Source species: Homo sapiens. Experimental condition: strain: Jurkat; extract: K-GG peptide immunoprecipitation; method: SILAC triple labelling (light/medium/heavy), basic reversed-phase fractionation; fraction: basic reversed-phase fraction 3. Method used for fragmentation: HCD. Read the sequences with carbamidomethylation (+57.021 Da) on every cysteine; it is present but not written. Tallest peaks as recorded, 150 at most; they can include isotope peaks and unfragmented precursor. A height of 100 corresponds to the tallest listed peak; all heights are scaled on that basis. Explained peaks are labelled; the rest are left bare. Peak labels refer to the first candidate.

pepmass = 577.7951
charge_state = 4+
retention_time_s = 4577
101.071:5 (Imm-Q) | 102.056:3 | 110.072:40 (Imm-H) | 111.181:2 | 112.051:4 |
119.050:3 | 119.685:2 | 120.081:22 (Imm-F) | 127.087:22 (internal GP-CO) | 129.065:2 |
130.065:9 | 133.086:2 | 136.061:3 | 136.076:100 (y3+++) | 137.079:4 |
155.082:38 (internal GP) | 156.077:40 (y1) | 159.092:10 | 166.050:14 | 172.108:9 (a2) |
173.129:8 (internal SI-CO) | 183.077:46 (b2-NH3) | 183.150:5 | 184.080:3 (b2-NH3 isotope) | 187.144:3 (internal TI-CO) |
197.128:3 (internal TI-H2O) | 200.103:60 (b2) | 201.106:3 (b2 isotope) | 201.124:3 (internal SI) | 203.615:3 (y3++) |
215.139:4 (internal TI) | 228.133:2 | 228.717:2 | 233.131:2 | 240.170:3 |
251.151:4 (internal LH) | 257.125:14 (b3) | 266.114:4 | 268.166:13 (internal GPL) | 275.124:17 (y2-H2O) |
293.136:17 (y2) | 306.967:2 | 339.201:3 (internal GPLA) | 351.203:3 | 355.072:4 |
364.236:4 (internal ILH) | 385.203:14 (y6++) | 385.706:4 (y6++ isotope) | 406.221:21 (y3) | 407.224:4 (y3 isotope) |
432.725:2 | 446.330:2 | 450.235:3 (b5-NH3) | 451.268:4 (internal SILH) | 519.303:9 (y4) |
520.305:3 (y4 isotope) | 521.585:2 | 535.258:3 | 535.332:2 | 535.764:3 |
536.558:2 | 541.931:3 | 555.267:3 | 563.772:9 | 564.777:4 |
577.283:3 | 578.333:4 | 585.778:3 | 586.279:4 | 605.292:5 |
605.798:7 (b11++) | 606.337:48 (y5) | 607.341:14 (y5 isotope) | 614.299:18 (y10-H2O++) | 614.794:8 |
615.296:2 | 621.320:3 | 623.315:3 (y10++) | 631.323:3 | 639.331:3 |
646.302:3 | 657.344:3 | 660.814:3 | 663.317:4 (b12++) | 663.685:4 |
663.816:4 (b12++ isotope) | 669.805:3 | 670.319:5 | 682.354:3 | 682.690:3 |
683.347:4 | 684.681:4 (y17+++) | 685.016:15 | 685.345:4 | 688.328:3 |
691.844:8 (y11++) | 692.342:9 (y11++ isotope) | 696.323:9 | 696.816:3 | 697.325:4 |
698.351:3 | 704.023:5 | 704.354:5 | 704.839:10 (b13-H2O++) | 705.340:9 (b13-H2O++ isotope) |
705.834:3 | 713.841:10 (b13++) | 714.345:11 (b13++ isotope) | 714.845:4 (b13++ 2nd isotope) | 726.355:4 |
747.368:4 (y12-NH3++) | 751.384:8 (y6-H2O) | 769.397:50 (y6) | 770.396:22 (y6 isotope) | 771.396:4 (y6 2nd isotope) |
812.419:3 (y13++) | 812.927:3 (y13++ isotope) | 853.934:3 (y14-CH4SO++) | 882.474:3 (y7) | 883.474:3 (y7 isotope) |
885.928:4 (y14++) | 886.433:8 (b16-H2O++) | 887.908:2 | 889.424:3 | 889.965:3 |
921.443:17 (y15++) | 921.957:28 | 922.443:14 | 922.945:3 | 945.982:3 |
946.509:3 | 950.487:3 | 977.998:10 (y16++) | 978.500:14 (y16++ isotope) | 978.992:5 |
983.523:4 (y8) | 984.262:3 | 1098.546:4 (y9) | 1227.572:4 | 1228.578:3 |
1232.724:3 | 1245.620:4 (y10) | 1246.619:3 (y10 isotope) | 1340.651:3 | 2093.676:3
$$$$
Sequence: AQGPLAM[+15.9949]LQHFDTIYSILHH
Posterior probability: 99%
Mods: oxidation on M7; Elemental formula: C105H158N28O29S; Calculated monoisotopic mass: 2307.1470 Da; Error: +1.8 ppm; Share of listed intensity explained: 72%; Protein's organism: Homo sapiens; Order taken from the database: A1-Q2, L8-Q9